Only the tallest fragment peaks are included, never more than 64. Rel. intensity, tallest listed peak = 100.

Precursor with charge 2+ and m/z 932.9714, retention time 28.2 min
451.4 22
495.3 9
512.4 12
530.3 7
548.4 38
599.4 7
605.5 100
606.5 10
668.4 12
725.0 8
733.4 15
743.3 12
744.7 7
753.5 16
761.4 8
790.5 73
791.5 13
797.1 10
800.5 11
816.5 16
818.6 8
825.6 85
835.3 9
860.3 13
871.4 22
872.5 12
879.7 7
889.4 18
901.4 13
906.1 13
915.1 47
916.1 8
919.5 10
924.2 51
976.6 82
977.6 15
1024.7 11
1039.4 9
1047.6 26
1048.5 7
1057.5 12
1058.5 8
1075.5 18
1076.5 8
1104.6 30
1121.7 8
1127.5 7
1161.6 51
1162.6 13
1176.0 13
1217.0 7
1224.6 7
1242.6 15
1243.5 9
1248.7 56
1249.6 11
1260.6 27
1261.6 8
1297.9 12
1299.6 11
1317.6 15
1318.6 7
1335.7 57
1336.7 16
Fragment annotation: 605.5 -> y3 | 825.6 -> y16^2 | 976.6 -> y7 | 790.5 -> y5 | 1335.7 -> y12 | 1248.7 -> y11 | 924.2 -> parent-H2O^2 | 1161.6 -> y10 | 548.4 -> y2 | 1104.6 -> y9 | 1260.6 -> b15 | 1047.6 -> y8 | 871.4 -> b11-H2O | 451.4 -> y1 | 889.4 -> b11 | 1075.5 -> b13 | 1336.7 -> y12 M+1 | 753.5 -> y14^2 | 733.4 -> y4 | 1317.6 -> b16 | 977.6 -> y7 M+1 | 1242.6 -> b15-H2O | 1162.6 -> y10 M+1 | 791.5 -> y5 M+1 | 512.4 -> b6-H2O | 743.3 -> b9-H2O | 872.5 -> b11-H2O M+1 | 1057.5 -> b13-H2O | 668.4 -> y12^2 | 1249.6 -> y11 M+1 | 1299.6 -> b16-H2O | 797.1 -> y15^2 | 606.5 -> y3 M+1 | 919.5 -> y6 | 725.0 -> y13^2 | 1261.6 -> b15 M+1 | 1076.5 -> b13 M+1 | 761.4 -> b9 | 1048.5 -> y8 M+1 | 744.7 -> y14-H2O^2 | 599.4 -> b7-H2O | 1318.6 -> b16 M+1 | 530.3 -> b6
Candidates, best first:
* SQGSGLSSGGAGEGQGPK[TMTpro] (prob. 0.99)
Chemical formula: C69[13C]7H126N22[15N]2O30; Theoretical neutral mass: 1863.9247 Da; Precursor error: +1.9 ppm; Backbone bonds with an ion: 16 of 17; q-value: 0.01; Precursor neutral mass: 1863.928 Da; Order taken from the database: S1-Q2

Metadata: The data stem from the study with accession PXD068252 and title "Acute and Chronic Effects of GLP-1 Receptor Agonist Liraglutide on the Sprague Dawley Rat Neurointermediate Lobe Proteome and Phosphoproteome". Material from Rattus norvegicus was analysed. Trypsin digestion, TMTpro 16-plex labelling, high pH reversed-phase fractionation (20 fractions), optional TiO2/FeNTA phosphopeptide enrichment, nano-LC-MS/MS on Orbitrap Fusion Lumos. The sample: material: neurointermediate lobe of pituitary; strain: Sprague Dawley; fraction: 10. Protease for the digest: trypsin. How were the spectra acquired? On Orbitrap Fusion Lumos, using CID. MS2 resolution: low (0.5 m/z tolerance).